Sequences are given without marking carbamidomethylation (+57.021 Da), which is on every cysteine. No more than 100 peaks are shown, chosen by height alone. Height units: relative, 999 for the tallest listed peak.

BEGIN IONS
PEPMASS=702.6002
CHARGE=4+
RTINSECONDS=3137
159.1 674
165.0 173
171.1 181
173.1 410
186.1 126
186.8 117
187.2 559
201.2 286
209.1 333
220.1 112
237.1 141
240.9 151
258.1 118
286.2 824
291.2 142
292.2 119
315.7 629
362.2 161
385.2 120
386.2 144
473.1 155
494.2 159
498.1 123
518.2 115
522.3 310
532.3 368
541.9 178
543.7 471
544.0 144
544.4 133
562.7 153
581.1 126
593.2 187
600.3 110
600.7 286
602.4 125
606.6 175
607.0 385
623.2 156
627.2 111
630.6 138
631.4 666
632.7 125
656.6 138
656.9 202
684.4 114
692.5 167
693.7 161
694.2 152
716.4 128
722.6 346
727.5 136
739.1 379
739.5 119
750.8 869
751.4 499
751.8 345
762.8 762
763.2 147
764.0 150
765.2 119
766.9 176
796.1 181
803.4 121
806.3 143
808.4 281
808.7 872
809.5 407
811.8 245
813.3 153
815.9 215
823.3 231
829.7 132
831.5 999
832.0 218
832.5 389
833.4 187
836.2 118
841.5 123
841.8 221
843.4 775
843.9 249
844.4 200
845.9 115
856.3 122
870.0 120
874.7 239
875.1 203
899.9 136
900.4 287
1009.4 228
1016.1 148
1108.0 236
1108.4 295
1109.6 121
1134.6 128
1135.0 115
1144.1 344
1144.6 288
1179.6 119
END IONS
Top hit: SVVVHAGEDDLGKGGNQASLQN(+0.98)GNAGRR (0.95)
Backbone bonds with an ion: 12 of 27
Source protein: Extracellular superoxide dismutase [Cu-Zn] (Sod3, O09164)
Observed mass: 2806.372 Da
Residues the ladder does not order: S1-V2, G7-D10, G15-Q17, A18-N22, G23-R28
Interpreted peaks: y_24(3+) 808.7, y_15(2+) 750.8, b_3 286.2, y_17(2+) 843.4, y_23(3+) 762.8, a_2 159.1, y_6(2+) 315.7, b_2 187.2, y_16(3+) 543.7, y_22(3+) 739.1, y_14(2+) 722.6, b_5 522.3, y_22(2+) 1108.4, y_11 1144.6, b_10 1009.4, b_6 593.2, b_4 385.2, b_12 1179.6

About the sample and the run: The biological material was derived from Mus musculus. Cleaved with trypsin. MS2 resolution: low (0.5 m/z tolerance).